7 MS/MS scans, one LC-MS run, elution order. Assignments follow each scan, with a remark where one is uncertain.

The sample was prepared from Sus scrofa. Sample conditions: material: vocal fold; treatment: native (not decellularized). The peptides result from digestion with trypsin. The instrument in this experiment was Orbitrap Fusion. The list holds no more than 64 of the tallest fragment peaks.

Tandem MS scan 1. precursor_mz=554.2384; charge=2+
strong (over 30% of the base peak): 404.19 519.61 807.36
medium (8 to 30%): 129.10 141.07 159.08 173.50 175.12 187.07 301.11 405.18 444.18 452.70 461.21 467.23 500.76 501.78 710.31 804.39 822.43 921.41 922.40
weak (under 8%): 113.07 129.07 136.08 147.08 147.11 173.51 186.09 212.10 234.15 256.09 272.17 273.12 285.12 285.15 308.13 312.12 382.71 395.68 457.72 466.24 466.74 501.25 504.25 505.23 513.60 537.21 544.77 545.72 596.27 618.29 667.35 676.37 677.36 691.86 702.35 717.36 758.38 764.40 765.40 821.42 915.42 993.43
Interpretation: N(+0.98)ANPNEYER
Conf.: high
Close rivals: NAN(+0.98)PNEYER - very low
Same sequence; the site is what is uncertain.
Chemical formula: C45H66N14O19
Monoisotopic mass: 1106.4629 Da
Error: -0.6 ppm
Peak annotations for the first candidate:
136.08,imm(Y)
159.08,a2
175.12,y1
186.09,int AN
187.07,b2
212.10,int NP
273.12,a3
301.11,b3
404.19,y6(2+)
461.21,y7(2+)
467.23,y3
545.72,precursor-17(2+)
596.27,y4
710.31,y5
807.36,y6
921.41,y7

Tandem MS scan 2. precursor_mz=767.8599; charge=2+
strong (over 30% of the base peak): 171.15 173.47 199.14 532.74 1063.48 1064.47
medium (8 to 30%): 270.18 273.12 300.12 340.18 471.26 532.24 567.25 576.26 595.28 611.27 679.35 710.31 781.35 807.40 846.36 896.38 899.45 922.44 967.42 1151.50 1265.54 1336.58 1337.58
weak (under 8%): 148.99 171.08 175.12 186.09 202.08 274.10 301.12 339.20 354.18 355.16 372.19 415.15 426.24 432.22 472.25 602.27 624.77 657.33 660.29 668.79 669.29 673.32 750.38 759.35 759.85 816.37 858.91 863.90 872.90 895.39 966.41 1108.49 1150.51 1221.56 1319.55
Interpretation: VVANSPAN(+0.98)ADYQER
Conf.: high
Chemical formula: C64H99N19O25
Monoisotopic mass: 1533.7060 Da
Error: -0.5 ppm
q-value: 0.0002
Peak annotations:
171.15,a2
175.12,y1
186.09,int AN
199.14,b2
202.08,int NS
270.18,b3
273.12,int ANS
355.16,int PAN(+0.98)A
372.19,int VANS
432.22,y3
471.26,b5
532.74,y9(2+)
567.25,y10-18(2+)
576.26,y10(2+)
595.28,y4
624.77,y11-17(2+)
660.29,y12-17(2+)
668.79,y12(2+)
669.29,y12(2+) isotope
710.31,y5
759.35,precursor-17(2+)
759.85,precursor-17(2+) isotope
781.35,y6
807.40,b9-18
896.38,y7
922.44,b10-18
967.42,y8
1064.47,y9
1151.50,y10
1265.54,y11
1319.55,y12-17
1336.58,y12
1337.58,y12 isotope

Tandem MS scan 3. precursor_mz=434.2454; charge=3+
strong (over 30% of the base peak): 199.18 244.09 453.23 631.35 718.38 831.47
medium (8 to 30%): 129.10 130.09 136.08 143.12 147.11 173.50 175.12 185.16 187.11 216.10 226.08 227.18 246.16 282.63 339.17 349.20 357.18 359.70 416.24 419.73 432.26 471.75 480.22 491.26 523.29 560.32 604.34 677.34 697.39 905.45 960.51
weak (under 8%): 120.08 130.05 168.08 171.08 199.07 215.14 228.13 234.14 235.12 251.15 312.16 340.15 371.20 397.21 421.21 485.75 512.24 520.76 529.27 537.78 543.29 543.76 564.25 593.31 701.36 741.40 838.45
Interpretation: LINELSAQK(+58.01)AR
Conf.: moderate
Peak annotations:
175.12,y1
199.18,a2
216.10,int NE-28
226.08,int NE-18
227.18,b2
228.13,int IN
244.09,int NE
246.16,y2
357.18,int INE
359.70,y6(2+)
416.24,y7(2+)
432.26,y3
471.75,y8-18(2+)
529.27,y9-17(2+)
537.78,y9(2+)
543.29,y4-17
560.32,y4
631.35,y5
701.36,y6-17
718.38,y6
831.47,y7
960.51,y8

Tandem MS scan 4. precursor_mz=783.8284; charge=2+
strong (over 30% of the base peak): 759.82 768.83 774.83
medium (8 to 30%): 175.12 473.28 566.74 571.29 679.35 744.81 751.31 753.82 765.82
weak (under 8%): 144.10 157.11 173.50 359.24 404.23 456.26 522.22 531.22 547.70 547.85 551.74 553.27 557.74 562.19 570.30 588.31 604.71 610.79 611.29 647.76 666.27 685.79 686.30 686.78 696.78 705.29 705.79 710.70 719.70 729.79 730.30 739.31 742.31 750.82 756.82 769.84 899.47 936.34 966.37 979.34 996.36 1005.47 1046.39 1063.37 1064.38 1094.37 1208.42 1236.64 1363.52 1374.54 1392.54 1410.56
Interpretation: no confident match

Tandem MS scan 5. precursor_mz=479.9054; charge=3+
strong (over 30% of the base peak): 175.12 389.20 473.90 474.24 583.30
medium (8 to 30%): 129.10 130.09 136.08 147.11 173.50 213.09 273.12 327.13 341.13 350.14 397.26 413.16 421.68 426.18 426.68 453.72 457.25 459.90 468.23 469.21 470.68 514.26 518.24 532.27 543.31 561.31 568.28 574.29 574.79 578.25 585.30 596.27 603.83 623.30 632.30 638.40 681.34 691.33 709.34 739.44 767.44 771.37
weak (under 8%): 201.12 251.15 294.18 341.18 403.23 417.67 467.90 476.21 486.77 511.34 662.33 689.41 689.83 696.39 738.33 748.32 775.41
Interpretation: RIQLVEEELDR, carrying a calcium ion in place of two protons (+37.947 Da) at an undetermined site
Conf.: high
Peak annotations:
175.12,y1
273.12,y2-17
341.13,y5-18(2+)
350.14,y5(2+)
403.23,y3
453.72,b7(2+)
473.90,precursor-18(3+)
474.24,precursor-17(3+)
511.34,b4
514.26,y4-18
518.24,b8(2+)
532.27,y4
574.79,b9(2+)
623.30,b10-18(2+)
632.30,b10(2+)
739.44,b6

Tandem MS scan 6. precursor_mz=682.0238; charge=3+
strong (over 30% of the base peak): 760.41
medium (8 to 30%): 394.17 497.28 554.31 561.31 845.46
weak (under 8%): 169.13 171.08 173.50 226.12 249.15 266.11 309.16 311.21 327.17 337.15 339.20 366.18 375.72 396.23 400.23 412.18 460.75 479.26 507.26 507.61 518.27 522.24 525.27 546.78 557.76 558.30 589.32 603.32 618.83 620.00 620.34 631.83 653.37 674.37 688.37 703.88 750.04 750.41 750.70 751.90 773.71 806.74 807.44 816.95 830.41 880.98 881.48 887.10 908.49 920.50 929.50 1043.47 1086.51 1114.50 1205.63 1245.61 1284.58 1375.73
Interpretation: EGPAGLP(+15.99)GIDGRP(+15.99)GPIGPAGAR
Conf.: very low
Peak annotations:
171.08,int P(+15.99)G
226.12,int GPA
266.11,b3-18
337.15,b4-18
339.20,int PAGL
394.17,b5-18
412.18,b5
525.27,b6
561.31,y12(2+)
618.83,y13(2+)
620.00,y20(3+)
620.34,y20(3+) isotope
703.88,y15(2+)
751.90,y16-17(2+)
760.41,y16(2+)
816.95,y17(2+)
845.46,y18(2+)
880.98,y19(2+)
881.48,y19(2+) isotope
908.49,y10
920.50,y20-18(2+)
929.50,y20(2+)

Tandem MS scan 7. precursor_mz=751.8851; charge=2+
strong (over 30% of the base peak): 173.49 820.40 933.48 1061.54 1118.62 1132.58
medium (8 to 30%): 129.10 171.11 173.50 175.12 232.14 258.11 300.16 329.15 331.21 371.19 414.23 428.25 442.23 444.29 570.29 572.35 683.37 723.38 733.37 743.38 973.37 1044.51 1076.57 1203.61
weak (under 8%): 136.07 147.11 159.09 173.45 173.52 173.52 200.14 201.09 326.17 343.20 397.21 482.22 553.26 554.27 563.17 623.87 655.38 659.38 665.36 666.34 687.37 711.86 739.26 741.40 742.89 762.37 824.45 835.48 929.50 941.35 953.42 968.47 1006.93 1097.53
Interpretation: LGEAAQLSC(+58.01)QIVGR
Conf.: very high
Chemical formula: C62H107N19O22S
Monoisotopic mass: 1501.7559 Da
Error: -0.2 ppm
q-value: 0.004
Peak annotations:
171.11,b2
175.12,y1
201.09,int EA
232.14,y2
258.11,int GEA
300.16,b3
329.15,int GEAA
331.21,y3
343.20,a4
371.19,b4
414.23,a5
442.23,b5
444.29,y4
553.26,b6-17
570.29,b6
572.35,y5
655.38,a7
665.36,b7-18
666.34,b7-17
683.37,b7
733.37,y6
743.38,precursor-17(2+)
820.40,y7
933.48,y8
1044.51,y9-17
1061.54,y9
1132.58,y10
1203.61,y11